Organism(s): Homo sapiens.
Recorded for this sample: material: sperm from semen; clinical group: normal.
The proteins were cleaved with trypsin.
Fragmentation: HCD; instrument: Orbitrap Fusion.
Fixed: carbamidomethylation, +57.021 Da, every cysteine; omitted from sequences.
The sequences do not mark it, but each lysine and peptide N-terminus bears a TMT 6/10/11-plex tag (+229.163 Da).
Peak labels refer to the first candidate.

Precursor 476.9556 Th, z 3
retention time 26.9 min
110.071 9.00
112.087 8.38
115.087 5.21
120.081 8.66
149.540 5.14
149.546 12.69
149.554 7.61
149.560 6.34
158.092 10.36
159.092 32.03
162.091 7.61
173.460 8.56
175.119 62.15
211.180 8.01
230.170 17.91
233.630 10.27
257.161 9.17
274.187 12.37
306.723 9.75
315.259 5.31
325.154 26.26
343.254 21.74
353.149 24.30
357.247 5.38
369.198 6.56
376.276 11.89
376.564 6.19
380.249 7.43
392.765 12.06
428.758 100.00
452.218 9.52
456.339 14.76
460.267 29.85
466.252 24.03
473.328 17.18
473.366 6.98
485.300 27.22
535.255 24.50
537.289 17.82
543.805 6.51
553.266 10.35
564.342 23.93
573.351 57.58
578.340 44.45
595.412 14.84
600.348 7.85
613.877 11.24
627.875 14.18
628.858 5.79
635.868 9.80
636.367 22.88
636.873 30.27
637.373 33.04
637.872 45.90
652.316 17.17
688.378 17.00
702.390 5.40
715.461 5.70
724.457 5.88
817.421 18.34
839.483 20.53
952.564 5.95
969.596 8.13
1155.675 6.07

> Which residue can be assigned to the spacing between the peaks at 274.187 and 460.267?
The peaks are 186.080 apart, matching tryptophan (W) with residue mass 186.079.

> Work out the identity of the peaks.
[(428.758, "b5^2"), (175.119, "y1"), (573.351, "y4"), (578.340, "b7^2"), (159.092, "immonium W"), (460.267, "y3"), (485.300, "b6^2"), (343.254, "b1"), (839.483, "b5-NH3"), (817.421, "y6"), (230.170, "whole tag"), (688.378, "y5"), (595.412, "b3-NH3"), (456.339, "b2"), (627.875, "b8^2"), (274.187, "y2"), (158.092, "y1-NH3"), (306.723, "b3^2"), (257.161, "y2-NH3"), (112.087, "immonium R-NH3"), (969.596, "b6"), (543.805, "y8^2"), (1155.675, "b7"), (952.564, "b6-NH3"), (724.457, "b4-NH3"), (315.259, "a1")]

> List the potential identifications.
LLREDLWVR - 0.99